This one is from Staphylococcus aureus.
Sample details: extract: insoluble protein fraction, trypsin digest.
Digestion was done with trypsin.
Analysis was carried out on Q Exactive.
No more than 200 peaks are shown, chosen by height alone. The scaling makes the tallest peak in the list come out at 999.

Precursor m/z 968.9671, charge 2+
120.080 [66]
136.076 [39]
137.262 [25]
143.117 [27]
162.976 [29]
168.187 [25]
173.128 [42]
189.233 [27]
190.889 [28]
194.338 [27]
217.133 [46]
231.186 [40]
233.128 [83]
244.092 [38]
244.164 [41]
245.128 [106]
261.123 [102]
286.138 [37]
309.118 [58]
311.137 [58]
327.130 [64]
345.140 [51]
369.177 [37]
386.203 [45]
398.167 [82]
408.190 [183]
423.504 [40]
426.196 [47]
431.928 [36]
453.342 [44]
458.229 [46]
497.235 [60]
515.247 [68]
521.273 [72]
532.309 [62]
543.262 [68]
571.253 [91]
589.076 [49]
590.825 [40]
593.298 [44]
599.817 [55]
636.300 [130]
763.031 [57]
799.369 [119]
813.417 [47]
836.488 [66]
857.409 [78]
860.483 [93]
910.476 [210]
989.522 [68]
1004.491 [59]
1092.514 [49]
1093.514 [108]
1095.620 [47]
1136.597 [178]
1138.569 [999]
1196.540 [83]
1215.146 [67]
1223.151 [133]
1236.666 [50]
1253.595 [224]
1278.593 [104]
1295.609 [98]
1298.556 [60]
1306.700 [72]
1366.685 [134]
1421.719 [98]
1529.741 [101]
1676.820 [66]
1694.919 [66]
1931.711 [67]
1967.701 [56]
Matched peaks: y(6) = 813.417, y(7) = 910.476, y(9) = 1138.569, y(10) = 1253.595, y(11) = 1366.685, y(12) = 1529.741, y(13) = 1676.820, b(2) = 261.123, b(3) = 408.190, b(4) = 571.253, b(6) = 799.369, a(2) = 233.128, a(4) = 543.262, PF-CO internal = 217.133, PF internal = 245.128, FY internal = 311.137, PFYL internal = 521.273, PFYLD internal = 636.300, Imm-F = 120.080, Imm-Y = 136.076
Peptide call: YPFYLDPMPNLYFTR
Estimated confidence: very high, 99%
Modifications: none | Calculated mass: 1935.9229 Da | Matched intensity: 49% | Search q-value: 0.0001 | Protein: Arginine deiminase (arcA, P63553) | Residues: 146-160 | Protein's organism: Staphylococcus aureus